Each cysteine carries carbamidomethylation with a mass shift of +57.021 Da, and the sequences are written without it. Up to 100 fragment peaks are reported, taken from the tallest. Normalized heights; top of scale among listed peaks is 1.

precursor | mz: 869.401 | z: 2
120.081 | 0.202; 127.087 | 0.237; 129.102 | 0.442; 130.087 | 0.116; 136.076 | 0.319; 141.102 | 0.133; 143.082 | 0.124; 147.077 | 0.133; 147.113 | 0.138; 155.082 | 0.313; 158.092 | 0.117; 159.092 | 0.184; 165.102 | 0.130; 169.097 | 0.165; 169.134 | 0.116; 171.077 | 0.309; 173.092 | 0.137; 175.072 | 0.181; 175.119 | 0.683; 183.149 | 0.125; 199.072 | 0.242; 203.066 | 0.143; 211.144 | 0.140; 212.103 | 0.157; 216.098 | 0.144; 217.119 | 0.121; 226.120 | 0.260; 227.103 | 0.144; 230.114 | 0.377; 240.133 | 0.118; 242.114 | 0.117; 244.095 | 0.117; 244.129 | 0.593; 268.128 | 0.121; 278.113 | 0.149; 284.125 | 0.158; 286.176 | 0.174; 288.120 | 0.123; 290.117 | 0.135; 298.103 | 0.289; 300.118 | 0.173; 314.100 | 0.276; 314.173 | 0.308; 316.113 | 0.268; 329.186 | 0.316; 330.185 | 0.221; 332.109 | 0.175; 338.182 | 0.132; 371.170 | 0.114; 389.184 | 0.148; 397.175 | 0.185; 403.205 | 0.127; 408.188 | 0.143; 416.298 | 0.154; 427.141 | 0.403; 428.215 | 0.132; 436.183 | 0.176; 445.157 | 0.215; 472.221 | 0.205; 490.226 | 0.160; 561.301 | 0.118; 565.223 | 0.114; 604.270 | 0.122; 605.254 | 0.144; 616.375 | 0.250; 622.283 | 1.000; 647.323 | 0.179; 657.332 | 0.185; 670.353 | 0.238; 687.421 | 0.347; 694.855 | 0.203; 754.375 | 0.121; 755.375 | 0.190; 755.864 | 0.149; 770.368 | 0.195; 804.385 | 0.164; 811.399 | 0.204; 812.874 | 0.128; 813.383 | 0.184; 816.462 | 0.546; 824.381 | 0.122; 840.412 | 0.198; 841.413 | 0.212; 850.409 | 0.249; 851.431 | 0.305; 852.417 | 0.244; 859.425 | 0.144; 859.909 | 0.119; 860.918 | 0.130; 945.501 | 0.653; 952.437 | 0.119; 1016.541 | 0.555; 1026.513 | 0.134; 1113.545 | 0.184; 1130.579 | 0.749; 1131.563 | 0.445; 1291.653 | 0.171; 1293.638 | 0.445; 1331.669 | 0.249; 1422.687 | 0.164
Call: (ac)-ADSEYNAEEAAELKR
Probability: 0.99
Modified residues: acetylation on the N-terminus | Calculated monoisotopic mass: 1736.7853 Da | Bonds covered: 12 of 14 | Protein: Ribosomal protein S15 (RPS15, A0ABP0BRX5) | Position in protein: 2-16 | Order not fixed by the main ion series: A11-E12, L13-K14
Assigned peaks: 136.076: Y immonium; 158.092: y1-NH3; 175.119: y1; 288.120: a3; 298.103: b3-H2O; 314.100: int DSE-H2O; 314.173: int AEL; 316.113: b3; 332.109: int DSE; 416.298: y3; 427.141: b4-H2O; 445.157: b4; 616.375: y5; 647.323: y11++; 687.421: y6; 755.375: y13++; 812.874: y14++; 816.462: y7; 945.501: y8; 1016.541: y9; 1113.545: y10-NH3; 1130.579: y10; 1293.638: y11; 1422.687: y12

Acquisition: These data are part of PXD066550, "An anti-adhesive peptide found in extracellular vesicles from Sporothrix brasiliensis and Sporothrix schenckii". Source organism: Sporothrix sp. Cleavage enzyme: trypsin. Instrument = Orbitrap Exploris 480; fragmentation = HCD.